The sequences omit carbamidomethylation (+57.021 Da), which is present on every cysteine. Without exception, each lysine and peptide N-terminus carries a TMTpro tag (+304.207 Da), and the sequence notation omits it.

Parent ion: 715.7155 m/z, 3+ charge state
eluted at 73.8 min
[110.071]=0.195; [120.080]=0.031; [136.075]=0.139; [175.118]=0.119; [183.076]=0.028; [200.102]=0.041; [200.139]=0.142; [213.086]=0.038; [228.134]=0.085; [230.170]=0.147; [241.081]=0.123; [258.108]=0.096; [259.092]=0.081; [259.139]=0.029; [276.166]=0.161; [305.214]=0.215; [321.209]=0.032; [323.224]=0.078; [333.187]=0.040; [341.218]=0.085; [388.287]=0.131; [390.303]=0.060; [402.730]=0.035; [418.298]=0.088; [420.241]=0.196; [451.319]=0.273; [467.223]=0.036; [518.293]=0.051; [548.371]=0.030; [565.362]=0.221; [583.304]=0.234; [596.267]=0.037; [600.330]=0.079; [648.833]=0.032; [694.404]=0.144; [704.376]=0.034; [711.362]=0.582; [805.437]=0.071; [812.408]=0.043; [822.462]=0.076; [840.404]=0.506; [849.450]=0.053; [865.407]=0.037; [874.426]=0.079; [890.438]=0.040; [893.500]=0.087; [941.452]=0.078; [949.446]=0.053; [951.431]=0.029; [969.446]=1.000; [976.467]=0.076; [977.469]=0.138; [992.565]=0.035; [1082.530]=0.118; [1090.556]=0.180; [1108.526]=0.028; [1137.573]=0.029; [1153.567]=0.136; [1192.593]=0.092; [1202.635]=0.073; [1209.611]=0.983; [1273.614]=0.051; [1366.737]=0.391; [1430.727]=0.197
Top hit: DYQEEIAVAQENK (prob. 0.99)
PTMs: only the fixed ones; Molecular formula: C81[13C]14H151N19[15N]4O32; Precursor error: +0.0 ppm; Intensity explained: 52%; Cleavages seen: 12 of 12; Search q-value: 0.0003; Protein: Nesprin-1 (Syne1, Q6ZWR6); Protein's organism: Mus musculus; Observed mass: 2144.125 Da; Residues whose order the peaks leave open: none
Fragment ions: 969.446 is b5 | 711.362 is b3 | 840.404 is b4 | 451.319 is y1 | 583.304 is b2 | 565.362 is y2 | 305.214 is tag ion | 420.241 is b1 | 694.404 is y3 | 136.075 is imm. Y | 1153.567 is b7 | 241.081 is int(EE-H2O) | 1082.530 is b6 | 258.108 is int(QE) | 893.500 is y5 | 259.092 is int(EE) | 941.452 is a5 | 822.462 is y4 | 805.437 is y4-NH3 | 812.408 is a4 | 200.102 is int(AQ) | 992.565 is y6 | 402.730 is y4-H2O²⁺ | 951.431 is b5-H2O

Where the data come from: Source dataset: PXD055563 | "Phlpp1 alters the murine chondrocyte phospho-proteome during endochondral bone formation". The sample analysed here came from Mus musculus. Conditions of this sample: material: chondrocytes; extract: total protein (unenriched); fraction: 01. The digestion used trypsin. The spectra were recorded on Orbitrap Fusion Lumos.